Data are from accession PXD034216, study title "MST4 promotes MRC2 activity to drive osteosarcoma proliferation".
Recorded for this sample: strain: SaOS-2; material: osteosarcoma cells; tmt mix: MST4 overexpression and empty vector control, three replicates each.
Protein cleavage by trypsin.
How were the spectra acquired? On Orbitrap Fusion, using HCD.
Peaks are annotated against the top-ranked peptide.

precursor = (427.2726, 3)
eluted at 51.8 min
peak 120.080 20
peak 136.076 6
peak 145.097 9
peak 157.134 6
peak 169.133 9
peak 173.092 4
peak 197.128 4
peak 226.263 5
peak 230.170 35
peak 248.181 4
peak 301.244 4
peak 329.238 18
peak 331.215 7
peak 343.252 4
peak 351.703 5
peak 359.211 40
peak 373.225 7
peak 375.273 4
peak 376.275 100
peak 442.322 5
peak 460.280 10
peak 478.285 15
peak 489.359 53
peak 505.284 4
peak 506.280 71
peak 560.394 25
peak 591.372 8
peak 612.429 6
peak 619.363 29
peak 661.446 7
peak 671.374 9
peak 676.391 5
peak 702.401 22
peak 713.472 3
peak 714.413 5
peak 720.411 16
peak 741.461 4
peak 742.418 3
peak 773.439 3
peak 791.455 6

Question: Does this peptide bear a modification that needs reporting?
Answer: Yes, as follows: a TMT 6/10/11-plex tag on the N-terminus and a TMT 6/10/11-plex tag on K7.

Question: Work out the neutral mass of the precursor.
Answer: 1278.796 Da; that is (m/z − 1.00728) times 3.

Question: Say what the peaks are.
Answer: imm F at 120.080, internal-TA-CO at 145.097, internal-TA at 173.092, tag ion at 230.170, a(1) at 331.215, b(1) at 359.211, y(1) at 376.275, a(2) at 478.285, y(2) at 489.359, b(2) at 506.280, y(3) at 560.394, a(3) at 591.372, b(3) at 619.363, y(4) at 661.446, b(4)-H2O at 702.401, b(4) at 720.411, b(5)-H2O at 773.439, b(5) at 791.455

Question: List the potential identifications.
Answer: [TMT6plex]-EFLTALK[TMT6plex]
P(correct): 99%

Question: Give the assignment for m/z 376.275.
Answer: The peak at m/z 376.275 belongs to y(1), i.e. the last residue (K), charge 1+.

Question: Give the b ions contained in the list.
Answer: b1, b2, b3, b4 and b5.

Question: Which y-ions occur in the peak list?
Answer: y1, y2, y3 and y4.

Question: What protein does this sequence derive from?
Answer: DNA-directed RNA polymerase III subunit RPC9 (CRCP, O75575), residues 68 to 74.